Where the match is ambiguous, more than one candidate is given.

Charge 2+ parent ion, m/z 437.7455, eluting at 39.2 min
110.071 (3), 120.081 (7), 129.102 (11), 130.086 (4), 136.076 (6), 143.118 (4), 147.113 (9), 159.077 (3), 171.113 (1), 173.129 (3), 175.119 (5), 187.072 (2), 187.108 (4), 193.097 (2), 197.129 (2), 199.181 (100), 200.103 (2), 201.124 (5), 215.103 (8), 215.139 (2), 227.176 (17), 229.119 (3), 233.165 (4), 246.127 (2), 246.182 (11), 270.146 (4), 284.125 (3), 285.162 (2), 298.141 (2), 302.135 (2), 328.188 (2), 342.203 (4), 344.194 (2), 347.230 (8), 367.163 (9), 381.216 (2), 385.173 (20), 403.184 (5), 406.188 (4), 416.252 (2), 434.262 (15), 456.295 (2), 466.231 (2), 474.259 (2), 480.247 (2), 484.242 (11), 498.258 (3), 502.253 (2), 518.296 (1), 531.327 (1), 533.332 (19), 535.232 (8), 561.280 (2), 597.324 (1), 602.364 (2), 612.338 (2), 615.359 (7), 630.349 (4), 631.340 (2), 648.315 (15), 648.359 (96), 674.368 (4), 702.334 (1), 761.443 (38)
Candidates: {"LILEC(cam)AR": "tentative", "LLLEC(cam)AR": "tentative", "ILIEC(cam)AR": "doubtful"}
I/L variants: identical fragment masses.
Annotation (best match):
ion	m/z
y1	175.119
a2	199.181
b2	227.176
y3	406.188
y4	535.232
y5	648.315
Probably mixed in: IIDVSTVK/2 at m/z 437.77, with y1 147.113, y2 246.182, b3 342.203, y3 347.230, y4 434.262, y5 533.332, y6 648.359, y7 761.443

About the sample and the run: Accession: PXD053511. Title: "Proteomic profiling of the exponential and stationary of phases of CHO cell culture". The specimen is from Cricetulus griseus. Conditions of this sample: strain: CHO-K1GS (non-antibody producing); material: cell pellet; medium: CD FortiCHO with 4 mM L-glutamine; treatment: cycloheximide before harvest; dose: 100 µg/ml for 5 min; time: 96 h (exponential phase). Proteolytic enzyme: trypsin. For these measurements the instrument was Orbitrap Eclipse and fragmentation was done by HCD.